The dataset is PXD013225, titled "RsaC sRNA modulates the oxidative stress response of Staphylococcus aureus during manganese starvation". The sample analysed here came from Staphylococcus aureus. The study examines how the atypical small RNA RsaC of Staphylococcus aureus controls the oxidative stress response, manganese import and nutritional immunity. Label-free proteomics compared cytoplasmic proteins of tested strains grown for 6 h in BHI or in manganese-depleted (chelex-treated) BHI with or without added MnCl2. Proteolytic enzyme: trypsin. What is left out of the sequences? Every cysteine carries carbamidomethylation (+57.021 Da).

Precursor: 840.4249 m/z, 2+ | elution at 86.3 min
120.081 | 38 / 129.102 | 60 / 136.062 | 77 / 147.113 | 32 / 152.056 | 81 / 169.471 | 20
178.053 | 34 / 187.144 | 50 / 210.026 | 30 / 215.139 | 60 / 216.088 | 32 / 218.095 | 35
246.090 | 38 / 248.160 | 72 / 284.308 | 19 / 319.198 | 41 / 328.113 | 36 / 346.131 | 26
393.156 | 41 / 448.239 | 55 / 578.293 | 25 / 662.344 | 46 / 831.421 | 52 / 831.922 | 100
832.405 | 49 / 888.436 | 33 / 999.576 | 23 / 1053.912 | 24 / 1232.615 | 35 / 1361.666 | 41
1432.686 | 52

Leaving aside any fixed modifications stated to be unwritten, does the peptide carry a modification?
The answer is no.

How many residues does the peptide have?
Peptide length = 14 residues.

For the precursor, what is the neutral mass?
Neutral mass = 2 × (m/z − 1.00728) = 1678.835 Da.

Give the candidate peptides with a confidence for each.
* NMFIRPESKEEATK (confidence 99%)

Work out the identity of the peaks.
{"immonium F": 120.08, "y(1)-H2O": 129.10, "y(1)": 147.11, "a(2)": 218.10, "b(2)": 246.09, "y(2)": 248.16, "y(3)": 319.20, "b(3)": 393.16, "y(4)": 448.24, "b(5)": 662.34, "p-H2O^2": 831.42, "p-NH3^2": 831.92, "b(7)": 888.44, "b(10)": 1232.62, "b(11)": 1361.67, "b(12)": 1432.69}

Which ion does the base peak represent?
Assignment for m/z 831.922: p-NH3^2, i.e. the whole peptide after loss of ammonia.

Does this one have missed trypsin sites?
1: after K9.

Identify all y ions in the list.
y1, y2, y3 and y4.